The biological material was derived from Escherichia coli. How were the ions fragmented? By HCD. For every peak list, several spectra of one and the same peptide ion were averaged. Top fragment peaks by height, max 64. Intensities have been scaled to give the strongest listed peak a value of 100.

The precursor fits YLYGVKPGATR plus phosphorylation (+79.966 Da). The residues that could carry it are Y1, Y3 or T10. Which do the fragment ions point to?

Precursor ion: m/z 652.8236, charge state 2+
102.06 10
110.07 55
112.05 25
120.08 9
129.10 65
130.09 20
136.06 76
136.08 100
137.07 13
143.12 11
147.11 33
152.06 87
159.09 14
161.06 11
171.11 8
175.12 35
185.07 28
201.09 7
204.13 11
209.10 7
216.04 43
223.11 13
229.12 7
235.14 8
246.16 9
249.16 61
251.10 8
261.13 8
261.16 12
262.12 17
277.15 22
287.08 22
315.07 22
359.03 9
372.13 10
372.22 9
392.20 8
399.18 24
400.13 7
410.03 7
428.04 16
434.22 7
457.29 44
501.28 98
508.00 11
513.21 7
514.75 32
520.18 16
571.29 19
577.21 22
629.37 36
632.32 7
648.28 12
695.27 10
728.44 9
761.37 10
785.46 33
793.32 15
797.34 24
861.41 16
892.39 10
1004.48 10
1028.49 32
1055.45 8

The site is Y3: YLY[Phospho]GVKPGATR. Placement on Y3 fits b(2) at 277.15, y(9)^2+ at 514.75 and y(9) at 1028.49; placement on Y1 does not. The ions y(5) at 501.28, y(6) at 629.37 and y(8) at 785.46 fit Y3 and not T10.

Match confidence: 0.99
Peak annotations:
- imm Y, 136.08
- y(1), 175.12
- imm Y(ph), 216.04
- a(2), 249.16
- b(2), 277.15
- int Y[Phospho]GV, 400.13
- y(5), 501.28
- int LY[Phospho]GV, 513.21
- y(9)^2+, 514.75
- b(3), 520.18
- y(10)^2+, 571.29
- b(4), 577.21
- y(6), 629.37
- y(7), 728.44
- y(8), 785.46
- y(9), 1028.49